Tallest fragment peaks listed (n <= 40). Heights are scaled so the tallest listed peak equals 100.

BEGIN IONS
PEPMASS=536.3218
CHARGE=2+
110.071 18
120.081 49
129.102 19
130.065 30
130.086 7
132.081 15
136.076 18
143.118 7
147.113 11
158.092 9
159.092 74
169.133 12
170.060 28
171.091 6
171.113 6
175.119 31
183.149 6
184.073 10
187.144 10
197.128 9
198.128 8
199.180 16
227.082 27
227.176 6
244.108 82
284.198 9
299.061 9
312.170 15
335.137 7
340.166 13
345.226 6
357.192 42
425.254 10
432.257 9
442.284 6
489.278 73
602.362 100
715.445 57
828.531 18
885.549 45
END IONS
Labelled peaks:
mz,ion
175.119,y1+
345.226,y3+
432.257,y4+
489.278,y5+
602.362,y6+
715.445,y7+
828.531,y8+
885.549,y9+
244.108,b2+
357.192,b3+
158.092,y1-NH3+
143.118,GL-CO internal
171.113,GL internal
199.180,LI-CO internal
227.176,LI internal
284.198,GLI internal
159.092,immonium W
Top candidate: WGLILGSLGR
Confidence: very high
Modified residues: none
Chemical formula: C50H82N14O12
Calculated monoisotopic mass: 1070.6237 Da
Precursor mass error: +5.0 ppm
Share of listed intensity explained: 63%
Bonds covered: 8 of 9
Source protein: 2-(3-amino-3-carboxypropyl)histidine synthase subunit 1 (dph-1, Q7SC98)
Position in protein: 346-355
Taxon: Neurospora crassa
Observed mass: 1070.629 Da
Order not fixed by the main ion series: L8-G9

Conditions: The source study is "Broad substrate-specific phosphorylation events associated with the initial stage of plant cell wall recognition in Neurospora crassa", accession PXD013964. Sample organism: Neurospora crassa. Sample conditions: strain: FGSC 2489; genotype: wild type; medium: Vogel's salts, pre-grown on 2% sucrose; treatment: glucomannodextrins; dose: 2 mM; time: 2 minute. For digestion, trypsin was used. Analysis was carried out on Q Exactive.